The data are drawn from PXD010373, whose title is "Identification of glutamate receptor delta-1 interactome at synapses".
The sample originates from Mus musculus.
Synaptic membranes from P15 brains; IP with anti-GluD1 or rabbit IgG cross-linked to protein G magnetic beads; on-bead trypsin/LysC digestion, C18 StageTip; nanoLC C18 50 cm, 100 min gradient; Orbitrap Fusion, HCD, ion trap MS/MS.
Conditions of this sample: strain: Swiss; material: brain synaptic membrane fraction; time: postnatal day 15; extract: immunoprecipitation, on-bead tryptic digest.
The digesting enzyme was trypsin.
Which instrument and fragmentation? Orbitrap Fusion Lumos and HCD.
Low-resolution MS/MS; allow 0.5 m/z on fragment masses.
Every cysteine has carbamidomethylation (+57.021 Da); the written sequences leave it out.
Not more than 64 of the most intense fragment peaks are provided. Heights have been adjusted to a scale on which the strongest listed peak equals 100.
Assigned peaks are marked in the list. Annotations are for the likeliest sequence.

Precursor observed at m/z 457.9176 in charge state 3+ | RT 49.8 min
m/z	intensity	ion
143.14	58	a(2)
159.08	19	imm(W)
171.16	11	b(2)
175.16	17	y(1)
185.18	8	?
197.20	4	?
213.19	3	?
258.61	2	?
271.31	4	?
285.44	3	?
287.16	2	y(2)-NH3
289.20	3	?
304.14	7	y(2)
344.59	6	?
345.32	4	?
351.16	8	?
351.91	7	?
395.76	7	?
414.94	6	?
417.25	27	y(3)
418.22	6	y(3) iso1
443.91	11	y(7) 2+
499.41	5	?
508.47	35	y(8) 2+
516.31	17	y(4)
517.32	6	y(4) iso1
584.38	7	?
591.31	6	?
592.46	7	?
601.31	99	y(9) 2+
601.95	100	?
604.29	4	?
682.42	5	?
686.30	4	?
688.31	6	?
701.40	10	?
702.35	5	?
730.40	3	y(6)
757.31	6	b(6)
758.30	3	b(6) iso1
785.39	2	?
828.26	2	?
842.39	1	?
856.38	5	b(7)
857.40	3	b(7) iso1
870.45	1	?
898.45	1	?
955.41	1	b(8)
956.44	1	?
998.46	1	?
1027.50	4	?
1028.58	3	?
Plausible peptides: {"GLWERDVVLER": 0.99}
Modified residues: none
Formula: C61H98N18O18
Bond coverage: 9 of 10
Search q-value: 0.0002
Order not fixed by the main ion series: G1-L2